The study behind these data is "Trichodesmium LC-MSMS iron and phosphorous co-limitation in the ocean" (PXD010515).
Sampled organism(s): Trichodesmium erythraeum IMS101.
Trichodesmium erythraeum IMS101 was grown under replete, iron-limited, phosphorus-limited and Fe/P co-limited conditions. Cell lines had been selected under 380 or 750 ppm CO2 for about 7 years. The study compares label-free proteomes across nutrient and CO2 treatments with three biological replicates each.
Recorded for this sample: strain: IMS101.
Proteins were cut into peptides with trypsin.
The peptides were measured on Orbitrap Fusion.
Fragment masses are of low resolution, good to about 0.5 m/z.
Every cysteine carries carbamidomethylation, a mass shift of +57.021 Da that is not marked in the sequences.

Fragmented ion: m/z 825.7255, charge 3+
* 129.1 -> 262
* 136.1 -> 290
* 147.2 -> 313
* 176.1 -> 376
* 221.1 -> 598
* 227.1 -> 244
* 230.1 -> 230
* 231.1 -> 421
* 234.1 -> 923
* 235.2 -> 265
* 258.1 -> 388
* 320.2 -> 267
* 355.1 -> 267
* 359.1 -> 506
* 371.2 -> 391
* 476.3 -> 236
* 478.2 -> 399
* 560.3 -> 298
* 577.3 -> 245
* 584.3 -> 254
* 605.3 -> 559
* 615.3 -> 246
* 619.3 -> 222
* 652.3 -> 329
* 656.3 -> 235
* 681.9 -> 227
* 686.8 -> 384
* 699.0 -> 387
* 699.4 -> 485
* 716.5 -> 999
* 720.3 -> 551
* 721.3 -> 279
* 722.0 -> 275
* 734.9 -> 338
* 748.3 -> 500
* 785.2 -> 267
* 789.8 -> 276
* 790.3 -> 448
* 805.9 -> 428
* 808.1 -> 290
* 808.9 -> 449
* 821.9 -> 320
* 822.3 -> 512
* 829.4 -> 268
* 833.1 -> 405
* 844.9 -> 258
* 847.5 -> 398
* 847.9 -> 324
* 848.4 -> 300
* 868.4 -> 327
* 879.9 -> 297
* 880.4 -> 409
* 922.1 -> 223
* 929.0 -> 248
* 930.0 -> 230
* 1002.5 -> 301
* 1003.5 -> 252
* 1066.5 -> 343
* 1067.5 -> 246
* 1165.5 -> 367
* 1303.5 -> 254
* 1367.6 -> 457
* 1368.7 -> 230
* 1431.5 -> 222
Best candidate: FTQELVDFGASDVAM[+15.9949]KDEEISK
Posterior probability: 99%
Other candidates: none close
Mods: oxidation on M15
Molecular formula: C107H167N25O40S
Cleavages seen: 13 of 21
Source protein: Phosphate-binding protein (Tery_3537, Q10YQ0)
Measured neutral mass: 2474.155 Da
Residues whose order the peaks leave open: F1-L5, G9-A10, S11-D12, A14-M15, E19-I20
Ions assigned:
- y(1)-18, 129.1
- y(1), 147.2
- a(2), 221.1
- y(2), 234.1
- b(3)-18, 359.1
- y(4), 476.3
- y(5), 605.3
- b(5), 619.3
- b(12)(2+), 656.3
- y(6), 720.3
- y(6) M+1, 721.3
- y(14)(2+), 748.3
- y(15)(2+), 822.3
- y(7), 848.4
- y(16)(2+), 879.9
- y(17)(2+), 929.0
- y(9), 1066.5
- y(9) M+1, 1067.5
- y(10), 1165.5
- y(12), 1367.6
- y(12) M+1, 1368.7